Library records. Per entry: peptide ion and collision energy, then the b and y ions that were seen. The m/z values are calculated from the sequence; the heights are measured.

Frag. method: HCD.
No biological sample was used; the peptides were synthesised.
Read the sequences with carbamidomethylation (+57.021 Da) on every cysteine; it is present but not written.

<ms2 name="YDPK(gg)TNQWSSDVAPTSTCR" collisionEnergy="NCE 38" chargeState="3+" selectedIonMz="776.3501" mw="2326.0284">
<peak_mz>175.1190 279.0975 335.1496 361.1685 396.6871 436.1973 523.2293 618.2882 624.2770 661.2940 721.3298 792.3669 833.3788 852.3867 891.4353 961.4374 1006.4622 1082.4899 1093.4943 1180.5262 1366.6056</peak_mz>
<rel>16 10 4 10 1 3 16 3 22 2 100 45 2 3 20 4 9 2 14 17 4</rel>
<ann>"y1" "b2" "y2" "y6(2+)" "y7(2+)" "y3" "y4" "b4" "y5" "b10(2+)" "y6" "y7" "b6" "b14(2+)" "y8" "b7" "y9" "y18(2+)" "y10" "y11" "y12"</ann>
</ms2>

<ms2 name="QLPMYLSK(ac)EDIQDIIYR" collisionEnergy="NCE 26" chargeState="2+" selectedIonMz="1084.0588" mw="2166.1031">
<peak_mz>175.1190 338.1823 451.2664 564.3504 633.3065 746.3906 807.4359 963.4875 1035.5470 1164.5895 1334.6951 1421.7271 1534.8112</peak_mz>
<rel>11 13 37 15 12 11 15 100 32 49 34 82 36</rel>
<ann>"y1" "y2" "y3" "y4" "b5" "b6" "y6" "y15(2+)" "y8" "y9" "y10" "y11" "y12"</ann>
</ms2>

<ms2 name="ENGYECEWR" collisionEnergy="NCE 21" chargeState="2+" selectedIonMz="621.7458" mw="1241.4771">
<peak_mz>175.1190 244.0928 301.1143 361.1983 390.1607 464.1776 471.6924 490.2408 500.2031 557.2245 593.2202 650.2715 779.3141 882.2934 942.3774 999.3989</peak_mz>
<rel>32 17 8 41 3 7 10 32 19 15 5 98 100 2 15 48</rel>
<ann>"y1" "b2" "b3" "y2" "y5(2+)" "b4" "y6(2+)" "y3" "y7(2+)" "y8(2+)" "b5" "y4" "y5" "b7" "y6" "y7"</ann>
</ms2>

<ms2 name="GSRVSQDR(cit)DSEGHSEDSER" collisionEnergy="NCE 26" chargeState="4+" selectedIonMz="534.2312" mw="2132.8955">
<peak_mz>145.0608 244.1348 301.1619 308.1641 365.6776 378.1549 391.1936 400.2303 416.4972 430.1807 444.2201 458.6914 468.8589 487.2623 506.2205 507.2012 523.2127 566.7287 611.9209 615.3209 624.2422 635.2631 702.7847 722.2952 730.3478 760.2982 916.3755</peak_mz>
<rel>1 2 4 4 9 3 4 8 2 2 2 14 1 9 3 2 10 39 1 10 100 2 3 8 14 4 2</rel>
<ann>"b2" "b5(2+)" "b3" "b6(2+)" "b7(2+)" "y10(3+)" "y3" "b4" "y11(3+)" "y7(2+)" "b8(2+)" "y8(2+)" "y12(3+)" "b5" "y4" "y13(3+)" "y9(2+)" "y10(2+)" "y16(3+)" "b6" "y11(2+)" "y5" "y12(2+)" "y6" "b7" "y13(2+)" "y8"</ann>
</ms2>

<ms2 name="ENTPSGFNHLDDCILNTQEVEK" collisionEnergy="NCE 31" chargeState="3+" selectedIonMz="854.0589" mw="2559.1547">
<peak_mz>147.1128 244.0928 276.1554 345.1405 375.2238 504.2664 632.3250 733.3727 847.4156 857.4092 914.4307 960.4996 984.4170 1016.4756 1059.9917 1073.5837 1108.5181 1159.0419 1233.6144 1348.6414 1463.6682 1576.7523 1713.8113</peak_mz>
<rel>37 89 30 30 32 37 32 55 100 7 12 100 12 19 26 23 67 7 14 11 19 15 6</rel>
<ann>"y1" "b2" "y2" "b3" "y3" "y4" "y5" "y6" "y7" "y14(2+)" "y15(2+)" "y8" "b9" "y17(2+)" "y18(2+)" "y9" "y19(2+)" "y20(2+)" "y10" "y11" "y12" "y13" "y14"</ann>
</ms2>

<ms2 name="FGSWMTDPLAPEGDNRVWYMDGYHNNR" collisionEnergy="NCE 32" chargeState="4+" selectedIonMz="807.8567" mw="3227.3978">
<peak_mz>175.1190 205.0972 270.6355 289.1619 292.1292 352.1672 380.6779 403.2048 438.1914 478.2085 540.2637 575.5952 609.2490 703.3270 708.3098 731.9888 760.3485 802.0344 825.3236 862.8892 875.3754 948.9133 1013.4346 1035.4604 1061.9611 1097.4796 1106.4976 1154.0216 1169.4792 1202.5480 1203.5503 1260.0615 1310.5853</peak_mz>
<rel>5 11 4 2 8 1 8 4 2 3 6 1 1 2 18 8 25 12 3 20 6 12 8 1 100 30 2 6 2 12 14 2 2</rel>
<ann>"y1" "b2" "y4(2+)" "y2" "b3" "y5(2+)" "y6(2+)" "y3" "y7(2+)" "b4" "y4" "y13(3+)" "b5" "y5" "y17(3+)" "y18(3+)" "y6" "y20(3+)" "b7" "y13(2+)" "y7" "y15(2+)" "y16(2+)" "b9" "y17(2+)" "y18(2+)" "b10" "y19(2+)" "y9" "y20(2+)" "b11" "y21(2+)" "y22(2+)"</ann>
</ms2>

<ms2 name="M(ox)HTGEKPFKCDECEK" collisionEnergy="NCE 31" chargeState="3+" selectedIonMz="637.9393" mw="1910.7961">
<peak_mz>147.1128 276.1554 285.1016 386.1493 436.1860 484.6942 536.7659 558.2285 565.2286 572.2133 606.7548 670.8023 674.2947 680.2556 700.3083 763.8344 814.3582 840.2863 882.8876 968.3812 1115.4496 1212.5023</peak_mz>
<rel>18 5 62 13 8 10 8 5 13 8 23 26 5 10 8 38 100 38 18 15 8 31</rel>
<ann>"y1" "y2" "b2" "b3" "y3" "y7(2+)" "b9(2+)" "y8(2+)" "y4" "b5" "y9(2+)" "y10(2+)" "b11(2+)" "y5" "b6" "y12(2+)" "y13(2+)" "y6" "y14(2+)" "y7" "y8" "y9"</ann>
</ms2>

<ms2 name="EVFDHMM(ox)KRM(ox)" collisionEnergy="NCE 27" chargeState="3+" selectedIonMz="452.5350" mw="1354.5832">
<peak_mz>166.0532 229.1183 322.1544 364.6662 433.1957 450.2493 490.7092 491.2137 564.2433 595.7759 597.2847 613.7776 728.3252</peak_mz>
<rel>4 4 3 4 35 2 37 17 100 4 3 6 6</rel>
<ann>"y1" "b2" "y2" "y5(2+)" "y6(2+)" "y3" "y7(2+)" "b4" "y8(2+)" "b9(2+)" "y4" "y9(2+)" "y5"</ann>
</ms2>

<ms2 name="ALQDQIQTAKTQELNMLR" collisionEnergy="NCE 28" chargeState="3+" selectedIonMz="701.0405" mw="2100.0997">
<peak_mz>175.1190 185.1284 313.1870 428.2140 533.2864 556.2725 566.8108 602.3293 646.3705 652.8532 669.3566 716.8824 773.4245 775.4131 837.4538 894.9673 903.4717 958.9966 1004.5193</peak_mz>
<rel>14 37 7 7 5 7 19 5 16 33 7 37 37 23 33 100 16 79 30</rel>
<ann>"y1" "b2" "b3" "b4" "y4" "b5" "y9(2+)" "y10(2+)" "y5" "y11(2+)" "b6" "y12(2+)" "y13(2+)" "y6" "y14(2+)" "y15(2+)" "y7" "y16(2+)" "y8"</ann>
</ms2>

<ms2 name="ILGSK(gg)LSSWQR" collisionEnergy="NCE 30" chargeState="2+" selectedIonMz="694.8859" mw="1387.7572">
<peak_mz>175.1190 227.1754 284.1969 303.1775 371.2289 489.2568 509.7751 553.2911 576.2889 581.8018 613.3668 638.3439 663.3209 726.4509 776.4050 813.4828 900.5149 1018.5428 1105.5748 1162.5963 1214.6528 1275.6804</peak_mz>
<rel>14 24 6 9 3 13 17 20 24 59 16 61 89 11 72 3 2 21 16 100 2 8</rel>
<ann>"y1" "b2" "b3" "y2" "b4" "y3" "y7(2+)" "y8(2+)" "y4" "y9(2+)" "b5" "y10(2+)" "y5" "b6" "y6" "b7" "b8" "y7" "y8" "y9" "b10" "y10"</ann>
</ms2>

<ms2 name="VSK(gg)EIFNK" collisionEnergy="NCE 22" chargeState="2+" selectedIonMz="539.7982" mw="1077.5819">
<peak_mz>147.1128 187.1077 261.1557 408.2242 429.2456 446.7480 490.2640 521.3082 558.2882 650.3508 671.3723 818.4407 892.4887 932.4836 979.5207</peak_mz>
<rel>18 21 35 39 14 44 100 19 10 41 29 26 38 13 30</rel>
<ann>"y1" "b2" "y2" "y3" "b3" "y6(2+)" "y7(2+)" "y4" "b4" "y5" "b5" "b6" "y6" "b7" "y7"</ann>
</ms2>